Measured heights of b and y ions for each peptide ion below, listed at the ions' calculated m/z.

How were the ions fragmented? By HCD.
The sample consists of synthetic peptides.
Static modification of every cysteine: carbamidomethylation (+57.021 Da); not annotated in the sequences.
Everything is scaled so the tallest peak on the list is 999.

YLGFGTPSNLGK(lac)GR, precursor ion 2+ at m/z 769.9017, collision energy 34
175.119 198 y1
232.140 48 y2
277.155 187 b2
334.176 170 b3
432.257 22 y3
450.749 99 y8^2
489.278 127 y4
602.362 46 y5
716.405 45 y6
803.437 94 y7
900.490 999 y8
1001.537 124 y9
1058.559 396 y10
1205.627 92 y11
1262.649 394 y12

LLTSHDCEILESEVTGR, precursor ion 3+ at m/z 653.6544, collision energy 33
175.119 121 y1
227.175 136 b2
232.140 117 y2
328.223 14 b3
333.188 307 y3
414.189 9 b7^2
432.257 431 y4
478.711 97 b8^2
535.253 47 b9^2
552.314 37 b5
561.299 245 y5
648.331 981 y6
667.341 84 b6
764.353 21 b13^2
772.854 46 y13^2
777.374 862 y7
827.372 95 b7
866.894 33 y15^2
890.458 548 y8
956.414 999 b8
1003.542 63 y9
1069.498 595 b9
1132.584 20 y10
1182.582 89 b10
1292.615 36 y11
1311.625 28 b11
1407.642 54 y12

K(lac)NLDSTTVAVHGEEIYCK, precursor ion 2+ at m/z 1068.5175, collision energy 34
147.113 86 y1
315.166 999 b2
428.250 349 b3
543.277 258 b4

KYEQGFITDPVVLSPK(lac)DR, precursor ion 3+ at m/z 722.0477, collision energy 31
175.119 641 y1
211.108 33 b3^2
290.146 48 y2
292.166 74 b2
294.161 200 y4^2
337.677 54 y5^2
377.182 9 b6^2
394.219 66 y6^2
421.208 62 b3
433.724 67 b7^2
484.248 88 b8^2
490.262 68 y3
541.761 137 b9^2
541.814 65 y9^2
549.267 75 b4
587.315 801 y4
590.288 476 b10^2
674.347 999 y5
689.356 118 b12^2
706.393 15 y12^2
753.357 469 b6
787.431 935 y6
866.441 92 b7
886.499 673 y7
936.989 12 y16^2
937.999 12 b16^2
967.488 94 b8
985.568 35 y8
1082.515 783 b9
1082.620 149 y9
1179.568 67 b10
1197.647 12 y10
1278.636 122 b11
1298.695 24 y11
1377.705 21 b12

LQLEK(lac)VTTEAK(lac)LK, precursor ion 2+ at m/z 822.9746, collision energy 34
147.113 110 y1
242.150 999 b2
260.197 129 y2
355.234 196 b3
460.313 204 y3
484.277 80 b4
531.350 245 y4
581.340 18 y9^2
660.393 132 y5
684.393 70 b5
761.440 232 y6
783.461 37 b6
862.488 802 y7
961.556 569 y8
1161.672 336 y9
1290.715 305 y10
1403.799 360 y11

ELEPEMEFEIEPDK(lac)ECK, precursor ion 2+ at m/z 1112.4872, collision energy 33
243.134 701 b2
372.177 361 b3
959.419 999 b15^2
1005.423 376 b8

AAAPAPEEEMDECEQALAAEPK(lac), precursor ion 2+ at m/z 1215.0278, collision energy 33
143.081 455 b2
214.119 395 b3
311.171 999 b4
382.208 261 b5
516.266 222 y4
587.304 538 y5
700.388 201 y6
771.425 237 y7
1028.526 137 y9

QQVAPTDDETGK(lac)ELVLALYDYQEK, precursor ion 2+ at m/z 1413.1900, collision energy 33
567.277 380 y4
682.304 461 y5
845.368 614 y6
958.452 664 y7
1029.489 715 y8
1142.573 999 y9
1241.641 280 y10
1354.725 312 y11

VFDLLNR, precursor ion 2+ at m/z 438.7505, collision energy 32
175.119 94 y1
247.144 127 b2
258.169 2 y4^2
289.162 65 y2
315.682 1 y5^2
362.171 102 b3
389.216 14 y6^2
402.246 171 y3
475.255 4 b4
515.330 350 y4
630.357 999 y5
702.382 1 b6
777.425 415 y6

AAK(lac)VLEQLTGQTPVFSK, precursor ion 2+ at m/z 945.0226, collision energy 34
143.081 49 b2
147.113 139 y1
234.145 164 y2
343.198 999 b3
381.213 249 y3
432.235 12 y8^2
442.266 199 b4
480.282 27 y4
555.350 53 b5
577.334 452 y5
678.382 102 y6
684.393 31 b6
806.441 28 y7
812.451 15 b7
863.462 108 y8
925.535 17 b8
964.510 114 y9
1077.594 54 y10
1205.652 22 y11
1334.695 37 y12
1447.779 27 y13

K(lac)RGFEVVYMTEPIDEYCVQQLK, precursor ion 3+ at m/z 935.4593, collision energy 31
147.113 179 y1
260.197 133 y2
345.682 1 b5^2
388.255 110 y3
395.216 88 b6^2
444.751 217 b7^2
469.742 11 y7^2
516.314 175 y4
526.282 272 b8^2
561.314 29 b4
591.802 15 b9^2
615.382 103 y5
642.326 62 b10^2
690.357 96 b5
706.848 6 b11^2
755.374 14 b12^2
789.425 413 b6
811.890 2 y13^2
869.429 3 b14^2
888.494 999 b7
958.942 10 y15^2
1015.482 6 b16^2
1051.557 400 b8
1058.010 4 y17^2
1209.061 1 b19^2
1224.577 9 y20^2
1273.091 10 b20^2
1283.645 51 b10
1295.630 5 y10
1412.688 295 b11
1737.852 4 b14

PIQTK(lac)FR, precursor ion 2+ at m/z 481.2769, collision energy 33
175.119 132 y1
211.144 196 b2
322.187 63 y2
339.203 60 b3
522.303 78 y3
623.351 312 y4
751.410 999 y5
864.494 386 y6

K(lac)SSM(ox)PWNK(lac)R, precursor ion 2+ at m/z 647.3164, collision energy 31
175.119 454 y1
288.155 431 b2
310.141 8 b5^2
338.182 88 y4^2
375.187 385 b3
375.235 77 y2
386.709 56 y5^2
403.181 23 b6^2
489.278 312 y3
522.223 145 b4
619.276 20 b5
675.357 72 y4
772.410 999 y5
919.445 51 y6
1006.477 133 y7
1093.510 208 y8

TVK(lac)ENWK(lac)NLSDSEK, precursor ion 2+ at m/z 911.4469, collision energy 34
147.113 999 y1
201.123 504 b2
363.187 209 y3
401.239 398 b3
530.282 206 b4
565.246 539 y5
678.330 295 y6
730.357 678 b11^2
792.373 492 y7
992.490 499 y8